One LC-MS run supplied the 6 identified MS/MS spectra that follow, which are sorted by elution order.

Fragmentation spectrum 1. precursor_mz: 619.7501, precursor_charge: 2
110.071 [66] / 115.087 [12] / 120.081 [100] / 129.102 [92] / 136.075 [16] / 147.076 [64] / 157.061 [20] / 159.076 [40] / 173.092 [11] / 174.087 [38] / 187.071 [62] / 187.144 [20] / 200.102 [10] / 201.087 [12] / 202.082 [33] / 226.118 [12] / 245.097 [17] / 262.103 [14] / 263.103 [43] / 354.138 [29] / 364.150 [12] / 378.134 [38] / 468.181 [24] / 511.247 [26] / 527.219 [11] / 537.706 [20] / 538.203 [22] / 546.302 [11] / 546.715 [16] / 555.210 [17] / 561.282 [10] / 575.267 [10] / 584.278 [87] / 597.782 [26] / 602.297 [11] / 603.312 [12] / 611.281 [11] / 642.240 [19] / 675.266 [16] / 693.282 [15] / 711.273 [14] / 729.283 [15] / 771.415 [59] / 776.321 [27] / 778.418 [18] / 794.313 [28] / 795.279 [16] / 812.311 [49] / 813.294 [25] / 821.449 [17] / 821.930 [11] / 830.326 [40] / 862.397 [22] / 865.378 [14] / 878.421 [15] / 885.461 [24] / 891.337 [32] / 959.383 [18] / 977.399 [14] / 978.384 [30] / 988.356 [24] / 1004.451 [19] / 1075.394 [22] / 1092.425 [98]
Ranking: {"NSDTHSSTFDAG": "secure, 98%"}
Elemental formula: C49H71N15O23 | Bonds covered: 7 of 11 | Protein's organism: Homo sapiens | Precursor neutral mass: 1237.486 Da
Peak labels: 110.071 imm(H), 120.081 imm(F), 147.076 y2, 174.087 a2, 202.082 b2, 262.103 y3, 354.138 DTH internal, 364.150 TFD internal, 527.219 a5, 537.706 b10-18^2, 538.203 b10-17^2, 546.715 b10^2, 555.210 b5, 642.240 b6, 711.273 b7-18, 729.283 b7, 812.311 b8-18, 813.294 b8-17, 830.326 b8, 959.383 b9-18, 977.399 b9, 1075.394 b10-17, 1092.425 b10

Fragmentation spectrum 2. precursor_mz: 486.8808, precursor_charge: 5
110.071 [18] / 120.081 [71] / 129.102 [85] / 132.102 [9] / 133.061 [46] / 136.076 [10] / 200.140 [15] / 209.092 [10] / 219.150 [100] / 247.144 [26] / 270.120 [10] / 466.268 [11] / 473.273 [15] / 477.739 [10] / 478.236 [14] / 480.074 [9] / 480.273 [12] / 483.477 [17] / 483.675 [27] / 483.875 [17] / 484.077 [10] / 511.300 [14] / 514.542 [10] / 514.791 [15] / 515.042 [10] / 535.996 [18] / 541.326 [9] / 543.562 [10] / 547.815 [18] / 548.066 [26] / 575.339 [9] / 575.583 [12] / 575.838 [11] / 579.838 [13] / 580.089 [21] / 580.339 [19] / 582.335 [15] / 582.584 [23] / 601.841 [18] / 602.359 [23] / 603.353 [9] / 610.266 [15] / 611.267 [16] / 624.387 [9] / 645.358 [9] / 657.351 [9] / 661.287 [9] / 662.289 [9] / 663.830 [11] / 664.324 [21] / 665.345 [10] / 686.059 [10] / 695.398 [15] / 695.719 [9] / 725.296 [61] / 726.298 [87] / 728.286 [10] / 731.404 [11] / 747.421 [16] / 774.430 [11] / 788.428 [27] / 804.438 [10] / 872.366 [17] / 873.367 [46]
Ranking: {"NKAPKRSRYTYLEKAIKIHN": "probable, 90%"}
Elemental formula: C109H180N34O29 | Bonds covered: 6 of 19 | Protein's organism: Homo sapiens | Precursor neutral mass: 2429.368 Da
Peak labels: 110.071 imm(H), 133.061 y1, 136.076 imm(Y), 270.120 y2, 483.477 p-17^5, 483.675 p-17^5 iso1, 483.875 p-17^5 iso2, 484.077 p-17^5 iso3, 511.300 y4, 601.841 b10^2, 624.387 y5, 731.404 b12-17^2, 804.438 b13^2

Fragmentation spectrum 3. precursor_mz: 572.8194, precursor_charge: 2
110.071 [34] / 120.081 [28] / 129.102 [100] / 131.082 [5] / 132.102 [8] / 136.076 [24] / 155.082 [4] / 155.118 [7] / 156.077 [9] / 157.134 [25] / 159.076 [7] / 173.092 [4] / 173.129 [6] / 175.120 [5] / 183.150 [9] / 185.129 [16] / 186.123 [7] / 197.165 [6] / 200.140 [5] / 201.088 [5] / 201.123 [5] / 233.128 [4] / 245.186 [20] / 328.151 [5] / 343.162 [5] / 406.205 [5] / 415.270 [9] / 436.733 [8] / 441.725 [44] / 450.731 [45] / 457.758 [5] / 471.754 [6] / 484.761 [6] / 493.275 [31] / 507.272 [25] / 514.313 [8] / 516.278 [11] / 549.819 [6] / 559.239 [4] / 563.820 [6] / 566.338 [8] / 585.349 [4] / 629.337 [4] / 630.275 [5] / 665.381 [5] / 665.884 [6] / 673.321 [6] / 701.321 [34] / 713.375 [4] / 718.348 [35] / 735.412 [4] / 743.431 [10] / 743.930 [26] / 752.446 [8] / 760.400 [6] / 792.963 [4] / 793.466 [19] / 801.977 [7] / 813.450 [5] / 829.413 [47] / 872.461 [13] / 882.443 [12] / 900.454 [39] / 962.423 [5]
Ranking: {"[Acetyl]-GTDSRAAKALL": "secure, 98%"}
Elemental formula: C48H85N15O17 | Bonds covered: 6 of 10 | Protein's organism: Homo sapiens | Precursor neutral mass: 1143.624 Da
Peak labels: 132.102 y1, 173.092 a2, 201.088 b2, 245.186 y2, 406.205 b8-18^2, 415.270 y8^2, 441.725 b9-18^2, 450.731 b9^2, 507.272 b10^2, 563.820 p-18^2, 701.321 b7, 829.413 b8, 872.461 a9, 882.443 b9-18, 900.454 b9

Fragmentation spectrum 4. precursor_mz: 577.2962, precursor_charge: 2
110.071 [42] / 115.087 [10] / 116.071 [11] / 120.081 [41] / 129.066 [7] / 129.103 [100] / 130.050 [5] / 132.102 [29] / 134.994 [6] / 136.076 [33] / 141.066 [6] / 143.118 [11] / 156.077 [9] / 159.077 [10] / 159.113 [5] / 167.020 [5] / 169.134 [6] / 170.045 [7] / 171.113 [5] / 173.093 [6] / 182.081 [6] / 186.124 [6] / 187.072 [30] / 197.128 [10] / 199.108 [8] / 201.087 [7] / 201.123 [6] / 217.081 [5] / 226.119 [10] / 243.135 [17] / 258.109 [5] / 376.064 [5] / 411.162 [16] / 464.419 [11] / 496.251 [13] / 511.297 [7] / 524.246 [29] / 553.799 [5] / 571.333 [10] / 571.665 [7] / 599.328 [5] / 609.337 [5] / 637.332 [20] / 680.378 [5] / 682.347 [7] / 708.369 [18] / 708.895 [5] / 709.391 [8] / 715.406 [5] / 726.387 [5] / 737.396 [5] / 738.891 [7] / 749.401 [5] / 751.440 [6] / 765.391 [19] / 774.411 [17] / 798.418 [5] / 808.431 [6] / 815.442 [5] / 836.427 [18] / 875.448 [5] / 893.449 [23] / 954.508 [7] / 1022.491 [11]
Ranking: {"SGEHIIAGAGEL": "secure, 99%"}
Elemental formula: C49H80N14O18 | Bonds covered: 8 of 11 | Protein's organism: Homo sapiens | Precursor neutral mass: 1152.578 Da
Peak labels: 110.071 imm(H), 132.102 y1, 243.135 y2-18, 258.109 AGE internal, 411.162 b4, 496.251 a5, 524.246 b5, 609.337 a6, 637.332 b6, 680.378 a7, 708.369 b7, 737.396 a8, 765.391 b8, 808.431 a9, 836.427 b9, 893.449 b10, 1022.491 b11

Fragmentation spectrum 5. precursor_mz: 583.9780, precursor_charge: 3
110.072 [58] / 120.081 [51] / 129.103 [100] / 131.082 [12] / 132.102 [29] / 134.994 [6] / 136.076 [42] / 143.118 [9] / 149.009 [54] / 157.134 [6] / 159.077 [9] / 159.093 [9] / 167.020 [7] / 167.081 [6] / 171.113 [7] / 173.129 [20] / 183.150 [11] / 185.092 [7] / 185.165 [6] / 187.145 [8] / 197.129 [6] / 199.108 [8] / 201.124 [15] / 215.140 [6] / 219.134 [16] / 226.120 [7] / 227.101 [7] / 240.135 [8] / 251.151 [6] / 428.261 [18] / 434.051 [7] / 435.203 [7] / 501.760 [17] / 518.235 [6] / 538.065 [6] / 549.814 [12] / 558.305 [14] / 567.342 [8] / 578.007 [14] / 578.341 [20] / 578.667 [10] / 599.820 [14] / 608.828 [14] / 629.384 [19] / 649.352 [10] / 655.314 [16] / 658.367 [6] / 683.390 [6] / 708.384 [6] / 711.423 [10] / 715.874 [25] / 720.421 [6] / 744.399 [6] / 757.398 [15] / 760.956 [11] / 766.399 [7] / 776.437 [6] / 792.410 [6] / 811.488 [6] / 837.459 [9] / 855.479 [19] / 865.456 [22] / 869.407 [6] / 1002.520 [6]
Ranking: {"SREAPNPIHLTVDTSL": "secure, 98%"}
Elemental formula: C75H124N22O26 | Bonds covered: 9 of 15 | Protein's organism: Homo sapiens | Precursor neutral mass: 1748.912 Da
Peak labels: 110.072 imm(H), 132.102 y1, 201.124 y2-18, 219.134 y2, 435.203 y4, 501.760 b9^2, 558.305 b10^2, 599.820 b11-18^2, 608.828 b11^2, 649.352 b12-18^2, 655.314 b6, 658.367 b12^2, 715.874 b13^2, 757.398 b14-18^2, 766.399 b14^2, 837.459 a8, 865.456 b8, 1002.520 b9

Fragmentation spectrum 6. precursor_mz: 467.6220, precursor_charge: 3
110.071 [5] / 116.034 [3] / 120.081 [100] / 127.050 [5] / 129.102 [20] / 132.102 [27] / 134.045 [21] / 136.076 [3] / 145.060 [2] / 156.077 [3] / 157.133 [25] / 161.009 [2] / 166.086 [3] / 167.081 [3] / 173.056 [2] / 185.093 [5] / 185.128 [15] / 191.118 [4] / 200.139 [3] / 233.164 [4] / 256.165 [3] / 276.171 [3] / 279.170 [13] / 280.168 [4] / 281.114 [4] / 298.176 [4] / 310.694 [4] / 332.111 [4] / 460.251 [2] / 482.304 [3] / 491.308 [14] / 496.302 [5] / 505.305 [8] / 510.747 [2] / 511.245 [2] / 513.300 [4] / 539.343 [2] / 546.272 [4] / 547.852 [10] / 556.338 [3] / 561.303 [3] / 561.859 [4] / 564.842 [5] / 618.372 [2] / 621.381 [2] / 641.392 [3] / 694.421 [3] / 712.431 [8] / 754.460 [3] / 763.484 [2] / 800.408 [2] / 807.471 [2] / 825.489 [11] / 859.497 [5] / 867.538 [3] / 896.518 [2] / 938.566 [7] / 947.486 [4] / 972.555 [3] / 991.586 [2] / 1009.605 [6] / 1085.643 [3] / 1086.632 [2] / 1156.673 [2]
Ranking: {"ALAKEKAPSIIFI": "secure, 99%"}
Elemental formula: C67H113N15O17 | Bonds covered: 9 of 12 | Protein's organism: Homo sapiens | Precursor neutral mass: 1399.844 Da
Peak labels: 120.081 imm(F), 132.102 y1, 157.133 a2, 167.081 PS-18 internal, 185.093 PS internal, 185.128 b2, 200.139 AK internal, 256.165 b3, 279.170 y2, 298.176 PSI internal, 496.302 b10-18^2, 505.305 b10^2, 513.300 b5, 564.842 y10-17^2, 641.392 b6, 694.421 b7-18, 712.431 b7, 896.518 b9, 991.586 b10-18, 1009.605 b10

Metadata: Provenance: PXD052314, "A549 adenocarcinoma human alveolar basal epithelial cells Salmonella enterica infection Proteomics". The study's record names Escherichia coli and Homo sapiens. Recorded for this sample: strain: A549; material: cells. Enzyme: none (no digestion step). MS2 spectra: HCD, acquired on Orbitrap Exploris 480.